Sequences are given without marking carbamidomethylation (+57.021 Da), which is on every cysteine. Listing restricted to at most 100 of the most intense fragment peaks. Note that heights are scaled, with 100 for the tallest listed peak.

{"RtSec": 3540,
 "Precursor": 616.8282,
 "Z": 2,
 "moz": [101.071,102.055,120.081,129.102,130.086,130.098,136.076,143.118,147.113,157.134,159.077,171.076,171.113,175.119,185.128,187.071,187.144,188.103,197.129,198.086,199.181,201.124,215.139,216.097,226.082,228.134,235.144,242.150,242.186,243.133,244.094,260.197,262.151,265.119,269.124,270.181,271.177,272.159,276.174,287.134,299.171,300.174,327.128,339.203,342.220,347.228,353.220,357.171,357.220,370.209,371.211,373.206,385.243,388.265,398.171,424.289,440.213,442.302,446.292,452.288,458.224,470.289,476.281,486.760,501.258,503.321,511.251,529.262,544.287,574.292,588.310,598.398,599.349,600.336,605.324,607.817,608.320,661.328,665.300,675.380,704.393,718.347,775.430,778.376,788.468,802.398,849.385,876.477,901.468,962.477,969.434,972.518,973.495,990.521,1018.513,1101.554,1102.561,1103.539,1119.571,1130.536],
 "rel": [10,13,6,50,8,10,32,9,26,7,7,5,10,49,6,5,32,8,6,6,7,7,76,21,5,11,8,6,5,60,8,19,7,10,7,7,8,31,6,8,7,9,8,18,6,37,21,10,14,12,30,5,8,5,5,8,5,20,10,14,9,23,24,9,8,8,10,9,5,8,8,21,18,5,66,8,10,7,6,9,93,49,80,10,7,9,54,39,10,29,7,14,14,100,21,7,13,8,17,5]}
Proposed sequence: LENTAVETLSR 0.99
Modifications: none
Elemental formula: C51H89N15O20
Mass error: +0.8 ppm
Matched intensity: 47%
Bonds covered: 9 of 10
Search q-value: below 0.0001
Precursor neutral mass: 1231.642 Da
Annotated peaks: [(102.055, "imm(E)"), (143.118, "int. AV-CO"), (171.113, "int. AV"), (175.119, "y1"), (188.103, "int. NT-CO"), (198.086, "int. NT-H2O"), (201.124, "int. LS"), (215.139, "a2"), (216.097, "int. NT"), (226.082, "int. EN-H2O"), (243.133, "b2"), (244.094, "int. EN"), (262.151, "y2"), (269.124, "int. NTA-H2O"), (287.134, "int. NTA"), (357.220, "y3-H2O"), (440.213, "b4-H2O"), (458.224, "b4"), (476.281, "y4"), (486.760, "y9-H2O++"), (511.251, "b5-H2O"), (529.262, "b5"), (605.324, "y5"), (607.817, "parent-H2O++"), (608.320, "parent-H2O++ isotope"), (704.393, "y6"), (775.430, "y7"), (876.477, "y8"), (972.518, "y9-H2O"), (973.495, "y9-NH3"), (990.521, "y9"), (1101.554, "y10-H2O"), (1119.571, "y10")]
Likely also present: TGIIMGSGGPSTR (2+), giving b2 159.077, b3 272.159, b4 385.243, y6 574.292, y7 661.328, y8 718.347, y9 849.385, y10 962.477

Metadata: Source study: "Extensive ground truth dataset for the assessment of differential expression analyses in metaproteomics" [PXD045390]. The proteins had been digested by trypsin. The fragmentation method was HCD, and the measurements were made on Orbitrap Exploris 480.